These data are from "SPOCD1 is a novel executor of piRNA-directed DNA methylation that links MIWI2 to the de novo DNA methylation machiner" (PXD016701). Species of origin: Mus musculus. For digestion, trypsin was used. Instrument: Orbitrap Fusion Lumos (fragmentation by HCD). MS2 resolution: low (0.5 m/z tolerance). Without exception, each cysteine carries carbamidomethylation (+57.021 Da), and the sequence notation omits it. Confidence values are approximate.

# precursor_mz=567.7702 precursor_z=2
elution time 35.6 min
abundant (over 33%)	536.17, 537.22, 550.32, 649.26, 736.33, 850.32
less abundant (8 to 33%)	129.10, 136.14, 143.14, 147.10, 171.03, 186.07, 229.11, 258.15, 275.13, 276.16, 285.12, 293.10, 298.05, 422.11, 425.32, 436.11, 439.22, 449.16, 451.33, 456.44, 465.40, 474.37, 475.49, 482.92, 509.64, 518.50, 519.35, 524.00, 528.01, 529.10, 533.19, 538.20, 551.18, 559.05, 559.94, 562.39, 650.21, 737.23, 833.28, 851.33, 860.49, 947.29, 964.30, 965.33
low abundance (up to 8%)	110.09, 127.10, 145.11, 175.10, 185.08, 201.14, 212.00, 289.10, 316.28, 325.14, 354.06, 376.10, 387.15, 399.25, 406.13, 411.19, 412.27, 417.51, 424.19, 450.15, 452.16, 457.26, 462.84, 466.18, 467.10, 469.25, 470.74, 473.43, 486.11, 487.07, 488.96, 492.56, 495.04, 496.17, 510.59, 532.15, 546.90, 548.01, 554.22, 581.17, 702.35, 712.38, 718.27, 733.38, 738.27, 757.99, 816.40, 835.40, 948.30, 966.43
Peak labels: a2 143.14, b2 171.03, y1 175.10, b3 285.12, y2 289.10, y5^2+ 325.14, b4 399.25, y3 449.16, y3 isotope 450.15, b5-NH3 469.25, y8^2+ 482.92, b5 486.11, y4 536.17, y4 isotope 537.22, b6-H2O 581.17, y5 649.26, y5 isotope 650.21, y6-H2O 718.27, y6 736.33, y6 isotope 737.23, y7-NH3 833.28, y7 850.32, y7 isotope 851.33, y8 964.30, y8 isotope 965.33
Suggested sequence: VANNSISCNR [99%]
Mods: only the fixed ones | Elemental formula: C43H75N17O17S | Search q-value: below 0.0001 | From protein: F-box only protein 10 (Fbxo10, Q7TQF2) | Protein's organism: Mus musculus | Observed mass: 1133.526 Da | Order taken from the database: V1-A2